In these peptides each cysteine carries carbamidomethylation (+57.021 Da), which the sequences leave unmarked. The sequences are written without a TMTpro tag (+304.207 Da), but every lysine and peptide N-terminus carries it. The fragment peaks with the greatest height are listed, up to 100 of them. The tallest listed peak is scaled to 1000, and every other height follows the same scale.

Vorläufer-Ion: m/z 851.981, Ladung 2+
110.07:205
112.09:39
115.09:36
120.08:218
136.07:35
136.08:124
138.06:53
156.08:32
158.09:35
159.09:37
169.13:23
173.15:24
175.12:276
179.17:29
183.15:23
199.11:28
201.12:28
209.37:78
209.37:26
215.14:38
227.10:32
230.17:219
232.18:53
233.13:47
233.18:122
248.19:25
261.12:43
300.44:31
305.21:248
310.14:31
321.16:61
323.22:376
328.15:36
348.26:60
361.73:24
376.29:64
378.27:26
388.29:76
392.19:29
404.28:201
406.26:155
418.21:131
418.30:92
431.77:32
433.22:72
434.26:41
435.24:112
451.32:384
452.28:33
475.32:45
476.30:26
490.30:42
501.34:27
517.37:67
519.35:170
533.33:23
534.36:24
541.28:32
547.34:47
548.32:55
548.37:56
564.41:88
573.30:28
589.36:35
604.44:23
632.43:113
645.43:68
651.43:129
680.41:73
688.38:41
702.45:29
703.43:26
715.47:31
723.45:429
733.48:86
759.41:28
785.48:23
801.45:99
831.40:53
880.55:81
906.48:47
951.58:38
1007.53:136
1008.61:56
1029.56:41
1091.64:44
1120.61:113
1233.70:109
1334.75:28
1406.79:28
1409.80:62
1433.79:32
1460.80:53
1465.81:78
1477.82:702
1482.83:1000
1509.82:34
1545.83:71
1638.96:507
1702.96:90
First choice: TLITFAGM(ox)IPYR
Reliability: near certain
Elemental formula: C73[13C]7H128N16[15N]2O20S; Bond coverage: 10 of 11; Protein match: Nuclear pore complex protein Nup93 (NUP93, Q8N1F7); Species: Homo sapiens; Precursor neutral mass: 1701.947 Da; Residues the ladder does not order: P10-Y11
Ion assignments: 175.12 -> y1; 305.21 -> whole tag; 120.08 -> immonium F; 519.35 -> b2; 406.26 -> b1; 1007.53 -> y9-64; 418.21 -> y3-17; 136.08 -> immonium Y; 632.43 -> b3; 1120.61 -> y10-64; 435.24 -> y3; 1233.70 -> y11-64; 1702.96 -> prec; 733.48 -> b4; 880.55 -> b5; 321.16 -> y2-17; 1008.61 -> b7; 548.32 -> y4; 906.48 -> y8-64; 1091.64 -> b8-64; 688.38 -> y6-64; 112.09 -> immonium R-17; 951.58 -> b6; 158.09 -> y1-17; 715.47 -> b4-18; 759.41 -> y7-64; 501.34 -> b2-18; 378.27 -> a1; 604.44 -> a3

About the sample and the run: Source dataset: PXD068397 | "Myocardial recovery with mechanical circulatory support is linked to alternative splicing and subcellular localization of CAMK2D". The biological source of the sample is Homo sapiens. Proteolysis: trypsin. MS/MS acquired on Q Exactive HF-X. Where isotope peaks gave a fragment's charge, it was converted to its singly charged m/z.